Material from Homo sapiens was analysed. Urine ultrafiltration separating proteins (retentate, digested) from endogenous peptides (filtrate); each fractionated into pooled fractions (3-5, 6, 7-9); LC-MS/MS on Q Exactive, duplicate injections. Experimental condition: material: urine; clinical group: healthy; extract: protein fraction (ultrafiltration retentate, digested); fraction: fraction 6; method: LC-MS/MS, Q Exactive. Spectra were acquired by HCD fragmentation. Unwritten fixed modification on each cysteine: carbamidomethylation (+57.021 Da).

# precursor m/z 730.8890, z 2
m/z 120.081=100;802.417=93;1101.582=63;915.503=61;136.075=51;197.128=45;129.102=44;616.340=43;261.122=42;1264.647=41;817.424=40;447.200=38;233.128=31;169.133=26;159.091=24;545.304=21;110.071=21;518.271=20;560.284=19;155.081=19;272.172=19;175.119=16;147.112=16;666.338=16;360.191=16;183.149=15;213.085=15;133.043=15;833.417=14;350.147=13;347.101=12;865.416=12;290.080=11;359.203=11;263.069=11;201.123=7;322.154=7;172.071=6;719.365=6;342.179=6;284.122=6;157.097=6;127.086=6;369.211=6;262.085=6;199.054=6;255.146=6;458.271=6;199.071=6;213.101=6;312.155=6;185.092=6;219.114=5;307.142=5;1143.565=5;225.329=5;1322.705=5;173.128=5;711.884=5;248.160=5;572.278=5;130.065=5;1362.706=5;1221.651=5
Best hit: VPYWLWASVSPR, 0.99
Mods: none; Calculated mass: 1459.7612 Da; Precursor mass error: +1.5 ppm; Share of listed intensity explained: 58%; Bonds covered: 10 of 11; Protein match: Interleukin-1 receptor type 2 (IL1R2, P27930); Residues: 53-64; Organism: Homo sapiens; Observed mass: 1459.763 Da
Identified fragments:
m/z 120.081=100 "n/a";802.417=93 "y_7";1101.582=63 "y_9";915.503=61 "y_8";136.075=51 "immonium Y";197.128=45 "b_2";129.102=44 "n/a";616.340=43 "y_6";261.122=42 "int(PY)";1264.647=41 "y_10";817.424=40 "n/a";447.200=38 "int(PYW)";233.128=31 "int(PY-CO)";169.133=26 "a_2";159.091=24 "immonium W";545.304=21 "y_5";110.071=21 "n/a";518.271=20 "n/a";560.284=19 "int(PYWL)";155.081=19 "n/a";272.172=19 "y_2";175.119=16 "y_1";147.112=16 "n/a";666.338=16 "n/a";360.191=16 "b_3";183.149=15 "n/a";213.085=15 "n/a";133.043=15 "n/a";833.417=14 "n/a";350.147=13 "int(YW)";347.101=12 "n/a";865.416=12 "n/a";290.080=11 "n/a";359.203=11 "y_3";263.069=11 "n/a";201.123=7 "n/a";322.154=7 "int(YW-CO)";172.071=6 "n/a";719.365=6 "n/a";342.179=6 "b_3-H2O";284.122=6 "n/a";157.097=6 "int(SP-CO)";127.086=6 "n/a";369.211=6 "n/a";262.085=6 "n/a";199.054=6 "n/a";255.146=6 "y_2-NH3";458.271=6 "y_4";199.071=6 "n/a";213.101=6 "n/a";312.155=6 "n/a";185.092=6 "int(SP)";219.114=5 "n/a";307.142=5 "n/a";1143.565=5 "n/a";225.329=5 "n/a";1322.705=5 "n/a";173.128=5 "n/a";711.884=5 "n/a";248.160=5 "n/a";572.278=5 "n/a";130.065=5 "n/a";1362.706=5 "n/a";1221.651=5 "n/a"